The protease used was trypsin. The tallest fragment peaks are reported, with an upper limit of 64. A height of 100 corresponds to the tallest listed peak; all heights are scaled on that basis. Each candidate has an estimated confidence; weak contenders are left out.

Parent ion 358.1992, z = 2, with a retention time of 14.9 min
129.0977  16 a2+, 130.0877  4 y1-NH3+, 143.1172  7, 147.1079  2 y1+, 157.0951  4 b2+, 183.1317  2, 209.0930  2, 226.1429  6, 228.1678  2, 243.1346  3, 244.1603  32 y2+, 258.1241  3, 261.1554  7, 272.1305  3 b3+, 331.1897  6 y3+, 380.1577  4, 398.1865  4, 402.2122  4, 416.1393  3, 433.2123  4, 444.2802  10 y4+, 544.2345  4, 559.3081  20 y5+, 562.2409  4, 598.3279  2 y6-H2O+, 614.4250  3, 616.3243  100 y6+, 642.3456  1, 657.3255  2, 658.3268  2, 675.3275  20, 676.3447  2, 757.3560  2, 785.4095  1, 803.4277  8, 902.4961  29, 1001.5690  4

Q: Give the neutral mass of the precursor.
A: Mass (neutral) 714.384 Da, computed as (m/z − 1.00728) × 2.

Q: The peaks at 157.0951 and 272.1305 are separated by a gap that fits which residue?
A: A difference of 115.0354 is observed; it matches aspartate (D), residue mass 115.0269.

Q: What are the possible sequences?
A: VGDLSPK
How sure: confident, 99%

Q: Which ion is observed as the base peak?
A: m/z 616.3243 is identified as y6+, representing the last 6 residues (GDLSPK), charge 1+.

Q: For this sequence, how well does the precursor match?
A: The calculated m/z is 358.2029, so the error is -10.3 ppm.

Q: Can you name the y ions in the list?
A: y1, y2, y3, y4, y5 and y6.

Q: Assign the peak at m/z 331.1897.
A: The peak at m/z 331.1897 is assigned to y3+, which represents the last 3 residues (SPK), charge 1+.